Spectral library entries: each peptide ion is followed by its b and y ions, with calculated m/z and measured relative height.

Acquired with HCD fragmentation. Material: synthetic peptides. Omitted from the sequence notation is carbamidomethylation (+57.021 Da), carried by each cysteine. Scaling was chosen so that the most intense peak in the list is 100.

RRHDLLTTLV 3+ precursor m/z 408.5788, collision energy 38
[118.086,38] "y1"
[157.108,2] "b2^2+"
[225.638,4] "b3^2+"
[231.170,3] "y2"
[283.151,100] "b4^2+"
[313.210,4] "b2"
[339.693,20] "b5^2+"
[396.235,17] "b6^2+"
[433.266,3] "y4"
[446.759,10] "b7^2+"
[497.283,6] "b8^2+"
[565.295,5] "b4"

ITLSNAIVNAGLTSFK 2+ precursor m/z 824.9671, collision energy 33
[147.113,13] "y1"
[215.139,54] "b2"
[294.181,14] "y2"
[381.213,21] "y3"
[415.255,7] "b4"
[482.261,37] "y4"
[529.298,7] "b5"
[600.335,22] "b6"
[652.366,33] "y6"
[723.404,25] "y7"
[837.446,62] "y8"
[936.515,100] "y9"
[1049.599,56] "y10"
[1120.636,24] "y11"
[1234.679,19] "y12"
[1321.711,32] "y13"
[1434.795,8] "y14"

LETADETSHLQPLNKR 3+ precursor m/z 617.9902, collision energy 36
[175.119,24] "y1"
[243.134,47] "b2"
[303.214,6] "y2"
[314.200,1] "y5^2+"
[344.182,6] "b3"
[417.257,6] "y3"
[503.301,15] "y8^2+"
[530.341,4] "y4"
[546.817,10] "y9^2+"
[597.341,14] "y10^2+"
[627.394,100] "y5"
[661.862,16] "y11^2+"
[719.376,28] "y12^2+"
[754.894,20] "y13^2+"
[755.452,46] "y6"
[805.418,58] "y14^2+"
[868.536,45] "y7"
[869.940,13] "y15^2+"
[984.427,8] "b9"
[1005.595,19] "y8"
[1092.627,15] "y9"
[1193.675,7] "y10"
[1322.718,1] "y11"
[1437.745,2] "y12"

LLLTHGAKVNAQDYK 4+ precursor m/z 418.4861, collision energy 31
[147.113,28] "y1"
[227.175,23] "b2"
[310.176,100] "y2"
[346.186,1] "y9^3+"
[410.879,27] "y11^3+"
[425.203,6] "y3"
[444.562,20] "y12^3+"
[482.256,12] "y13^3+"
[483.256,4] "y8^2+"
[518.775,1] "y9^2+"
[519.951,9] "y14^3+"
[547.285,19] "y10^2+"
[553.262,5] "y4"
[615.815,38] "y11^2+"
[624.299,13] "y5"
[666.339,27] "y12^2+"
[681.380,2] "b13^2+"
[722.881,7] "y13^2+"
[738.342,20] "y6"
[837.410,10] "y7"
[965.505,4] "y8"
[1036.542,2] "y9"
[1093.564,9] "y10"

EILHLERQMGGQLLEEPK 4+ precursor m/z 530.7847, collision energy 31
[147.113,21] "y1"
[243.134,16] "b2"
[244.166,100] "y2"
[308.171,4] "y5^2+"
[373.208,8] "y3"
[493.277,7] "b4"
[502.251,77] "y4"
[510.285,2] "b8^2+"
[575.805,20] "b9^2+"
[604.316,4] "b10^2+"
[615.335,69] "y5"
[632.827,56] "b11^2+"
[696.856,75] "b12^2+"
[728.419,21] "y6"
[753.398,14] "b13^2+"
[814.427,7] "y14^2+"
[874.462,3] "b15^2+"
[1264.647,2] "b11"

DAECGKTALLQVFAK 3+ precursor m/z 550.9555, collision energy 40
[147.113,100] "y1"
[183.113,14] "y3^2+"
[187.071,73] "b2"
[218.150,66] "y2"
[316.114,17] "b3"
[365.218,80] "y3"
[464.287,56] "y4"
[592.345,56] "y5"
[668.376,9] "y12^2+"
[705.429,53] "y6"
[762.309,17] "b7"
[818.513,19] "y7"
[833.346,21] "b8"
[889.551,16] "y8"
[946.430,11] "b9"
[990.598,24] "y9"

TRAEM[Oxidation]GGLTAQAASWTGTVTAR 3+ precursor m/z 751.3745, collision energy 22
[175.119,9] "y1"
[246.156,8] "y2"
[347.204,15] "y3"
[446.272,9] "y4"
[467.227,15] "b9^2+"
[502.745,13] "b10^2+"
[547.320,13] "y5"
[566.774,39] "b11^2+"
[602.293,100] "b12^2+"
[604.341,90] "y6"
[624.820,7] "y12^2+"
[637.812,65] "b13^2+"
[681.328,36] "b14^2+"
[705.389,97] "y7"
[774.367,12] "b15^2+"
[824.891,31] "b16^2+"
[832.398,23] "b8"
[891.468,47] "y8"
[933.446,16] "b9"
[978.500,66] "y9"
[997.984,8] "y20^2+"
[1004.483,23] "b10"
[1049.537,45] "y10"
[1120.575,21] "y11"
[1132.542,14] "b11"
[1203.579,9] "b12"
[1248.633,13] "y12"
[1274.616,11] "b13"

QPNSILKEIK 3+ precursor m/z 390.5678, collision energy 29
[147.113,86] "y1"
[259.171,18] "y4^2+"
[260.197,88] "y2"
[315.713,26] "y5^2+"
[389.239,44] "y3"
[415.771,29] "y7^2+"
[472.792,26] "y8^2+"
[517.334,88] "y4"
[521.319,11] "y9^2+"
[630.419,100] "y5"
[743.503,7] "y6"
[830.535,5] "y7"
[944.578,5] "y8"

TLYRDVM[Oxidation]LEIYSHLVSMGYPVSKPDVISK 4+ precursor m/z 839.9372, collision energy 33
[147.113,60] "y1"
[215.139,26] "b2"
[234.145,67] "y2"
[347.229,20] "y3"
[437.256,11] "y8^2+"
[446.297,19] "y4"
[448.221,9] "b7^2+"
[535.316,80] "y10^2+"
[569.284,12] "b9^2+"
[616.848,9] "y11^2+"
[645.359,10] "y12^2+"
[649.330,12] "b5"
[658.377,100] "y6"
[748.399,15] "b6"
[786.472,21] "y7"
[803.929,10] "y15^2+"
[819.403,32] "b13^2+"
[860.471,18] "y16^2+"
[873.504,61] "y8"
[875.945,31] "b14^2+"
[895.434,26] "b7"
[925.479,37] "b15^2+"
[929.001,14] "y17^2+"
[968.995,27] "b16^2+"
[1008.518,17] "b8"
[1063.026,49] "b18^2+"
[1069.625,51] "y10"
[1137.561,30] "b9"
[1144.558,14] "b19^2+"
[1250.645,21] "b10"
[1500.740,21] "b12"